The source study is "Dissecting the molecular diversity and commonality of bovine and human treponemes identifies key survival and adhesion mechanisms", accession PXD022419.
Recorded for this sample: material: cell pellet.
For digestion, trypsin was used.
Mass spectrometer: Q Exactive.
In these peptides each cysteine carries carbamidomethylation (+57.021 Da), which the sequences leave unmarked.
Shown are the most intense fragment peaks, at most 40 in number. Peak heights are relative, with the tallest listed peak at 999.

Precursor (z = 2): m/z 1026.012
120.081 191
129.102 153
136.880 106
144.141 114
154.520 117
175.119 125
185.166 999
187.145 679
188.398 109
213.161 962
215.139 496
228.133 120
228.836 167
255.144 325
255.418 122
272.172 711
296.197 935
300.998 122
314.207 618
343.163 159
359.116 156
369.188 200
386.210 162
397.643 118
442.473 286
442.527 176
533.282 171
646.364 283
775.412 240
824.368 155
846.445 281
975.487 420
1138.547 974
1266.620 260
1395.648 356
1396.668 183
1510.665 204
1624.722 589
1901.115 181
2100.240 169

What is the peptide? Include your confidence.
  VLTINDEQYEAELFNPR (prob. 99%)

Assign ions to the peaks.
120.081 -> imm. F, 175.119 -> y1, 185.166 -> a2, 187.145 -> internal LT-CO, 213.161 -> b2, 215.139 -> internal LT, 228.133 -> internal IN, 255.144 -> y2-NH3, 272.172 -> y2, 296.197 -> b3-H2O, 314.207 -> b3, 343.163 -> internal IND, 369.188 -> y3-NH3, 386.210 -> y3, 533.282 -> y4, 646.364 -> y5, 775.412 -> y6, 846.445 -> y7, 975.487 -> y8, 1138.547 -> y9, 1266.620 -> y10, 1395.648 -> y11, 1510.665 -> y12, 1624.722 -> y13

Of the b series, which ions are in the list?
b2 and b3.